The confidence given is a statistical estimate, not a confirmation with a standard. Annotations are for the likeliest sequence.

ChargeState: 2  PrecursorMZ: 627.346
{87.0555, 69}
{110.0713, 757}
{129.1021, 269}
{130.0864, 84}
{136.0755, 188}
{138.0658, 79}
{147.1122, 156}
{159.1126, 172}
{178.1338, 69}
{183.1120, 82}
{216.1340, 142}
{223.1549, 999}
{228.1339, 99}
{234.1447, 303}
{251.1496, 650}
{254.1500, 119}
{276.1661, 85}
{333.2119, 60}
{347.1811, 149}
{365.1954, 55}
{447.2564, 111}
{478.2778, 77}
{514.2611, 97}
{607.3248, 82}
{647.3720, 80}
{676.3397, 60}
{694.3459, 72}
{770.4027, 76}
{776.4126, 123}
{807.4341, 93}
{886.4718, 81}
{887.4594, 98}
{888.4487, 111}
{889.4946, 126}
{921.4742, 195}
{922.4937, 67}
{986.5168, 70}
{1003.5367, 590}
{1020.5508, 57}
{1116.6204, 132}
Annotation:
| m/z | ion |
|---|---|
| 147.11 | y1 +K |
| 234.14 | y2 +S |
| 333.21 | y3 +V |
| 447.26 | y4 +N |
| 647.37 | y6 +SL |
| 776.41 | y7 +E |
| 889.49 | y8 +I |
| 1003.54 | y9 +N |
| 1116.62 | y10 +I |
| 251.15 | b2 +HI |
| 365.20 | b3 +N |
| 478.28 | b4 +I |
| 607.32 | b5 +E |
| 694.35 | b6 +S |
| 807.43 | b7 +L |
| 921.47 | b8 +N |
| 1020.55 | b9 +V |
| 129.10 | y1-H2O |
| 130.09 | y1-NH3 |
| 216.13 | y2-H2O |
| 986.52 | y9-NH3 |
| 347.18 | b3-H2O |
| 676.34 | b6-H2O |
| 223.15 | a2 |
| 228.13 | internal IN |
| 87.06 | N immonium |
| 110.07 | H immonium |
Potential peptides:
* HINIESLNVSK | 99%
PTMs: none | Molecular formula: C54H92N16O18 | Cleavages seen: 10 of 10 | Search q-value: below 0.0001 | Measured neutral mass: 1252.677 Da | Order not shown by the fragments: none

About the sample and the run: organism=Maribacter sp. MAR_2009_72. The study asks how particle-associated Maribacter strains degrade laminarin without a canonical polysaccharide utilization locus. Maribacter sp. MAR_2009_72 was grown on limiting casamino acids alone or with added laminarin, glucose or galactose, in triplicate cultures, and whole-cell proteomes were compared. Conditions of this sample: strain: MAR_2009_72 (DSM 29384); material: cells; medium: HaHa_100V with 0.3 g/L casamino acids; treatment: galactose; dose: 2 g/L; time: harvest at OD600 0.25. Proteins were digested with trypsin. Mass spectrometer Q Exactive HF, fragmentation HCD.